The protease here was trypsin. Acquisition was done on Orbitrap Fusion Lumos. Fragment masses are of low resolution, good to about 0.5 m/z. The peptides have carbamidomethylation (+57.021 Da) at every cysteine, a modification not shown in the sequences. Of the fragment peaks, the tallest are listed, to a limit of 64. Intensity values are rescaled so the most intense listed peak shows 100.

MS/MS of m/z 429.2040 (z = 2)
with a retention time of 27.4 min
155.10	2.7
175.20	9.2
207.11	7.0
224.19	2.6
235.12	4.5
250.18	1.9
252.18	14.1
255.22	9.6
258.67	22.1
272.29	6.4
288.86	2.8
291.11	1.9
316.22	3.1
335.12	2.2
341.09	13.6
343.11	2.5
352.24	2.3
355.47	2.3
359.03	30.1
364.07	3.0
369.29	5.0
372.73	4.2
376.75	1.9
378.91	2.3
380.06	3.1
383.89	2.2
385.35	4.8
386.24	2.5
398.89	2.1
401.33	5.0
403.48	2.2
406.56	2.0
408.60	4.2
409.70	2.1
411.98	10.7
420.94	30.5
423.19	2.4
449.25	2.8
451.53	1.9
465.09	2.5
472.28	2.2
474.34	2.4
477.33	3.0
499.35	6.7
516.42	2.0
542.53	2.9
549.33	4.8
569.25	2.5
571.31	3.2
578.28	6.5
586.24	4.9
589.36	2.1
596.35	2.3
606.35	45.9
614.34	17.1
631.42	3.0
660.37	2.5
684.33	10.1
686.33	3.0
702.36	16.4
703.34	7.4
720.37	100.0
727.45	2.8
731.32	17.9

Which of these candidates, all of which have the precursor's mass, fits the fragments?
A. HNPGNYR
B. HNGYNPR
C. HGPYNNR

The answer is B.

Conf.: 99%
Annotated peaks: y1 at 175.20 | a2 at 224.19 | b2-NH3 at 235.12 | b2 at 252.18 | y2-NH3 at 255.22 | y2 at 272.29 | y3 at 386.24 | b4 at 472.28 | y4 at 549.33 | b5-NH3 at 569.25 | b5 at 586.24 | y5-NH3 at 589.36 | y5 at 606.35 | y6-H2O at 702.36 | y6 at 720.37